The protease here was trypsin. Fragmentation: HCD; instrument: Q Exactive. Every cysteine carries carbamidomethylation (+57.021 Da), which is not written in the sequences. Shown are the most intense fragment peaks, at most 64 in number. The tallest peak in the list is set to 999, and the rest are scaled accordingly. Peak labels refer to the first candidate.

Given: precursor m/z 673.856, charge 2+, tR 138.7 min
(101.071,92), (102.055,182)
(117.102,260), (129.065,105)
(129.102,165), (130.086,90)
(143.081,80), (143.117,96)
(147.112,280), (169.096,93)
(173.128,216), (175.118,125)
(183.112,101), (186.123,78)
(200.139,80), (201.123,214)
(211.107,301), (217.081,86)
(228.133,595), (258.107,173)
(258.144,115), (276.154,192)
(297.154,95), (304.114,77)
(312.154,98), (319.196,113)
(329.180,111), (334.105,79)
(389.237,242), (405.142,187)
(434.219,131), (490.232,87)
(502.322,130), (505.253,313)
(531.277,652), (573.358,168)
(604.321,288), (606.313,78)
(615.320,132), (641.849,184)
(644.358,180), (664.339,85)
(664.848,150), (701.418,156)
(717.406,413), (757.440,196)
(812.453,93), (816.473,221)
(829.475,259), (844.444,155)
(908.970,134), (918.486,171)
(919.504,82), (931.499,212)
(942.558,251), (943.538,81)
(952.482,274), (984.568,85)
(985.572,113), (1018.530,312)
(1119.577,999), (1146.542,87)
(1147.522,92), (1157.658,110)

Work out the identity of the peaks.
147.112  y_1
829.475  y_7
942.558  y_8
389.237  y_3
276.154  y_2
405.142  b_4
641.849  p-CH4SO++
102.055  immonium E
258.107  b_3
573.358  y_5
129.102  y_1-H2O
701.418  y_6
664.848  p-H2O++
502.322  y_4
258.144  y_2-H2O
129.065  b_2
812.453  y_7-NH3
101.071  a_2
130.086  y_1-NH3
334.105  internal GEM(+15.99)

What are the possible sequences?
AGEM(+15.99)LQQALLEK - 90%

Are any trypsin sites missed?
No missed sites.

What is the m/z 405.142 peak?
The identity of the m/z 405.142 peak is b_4: the first 4 residues (AGEM), charge 1+.

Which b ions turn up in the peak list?
b2, b3 and b4.

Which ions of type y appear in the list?
y1, y2, y3, y4, y5, y6, y7 and y8.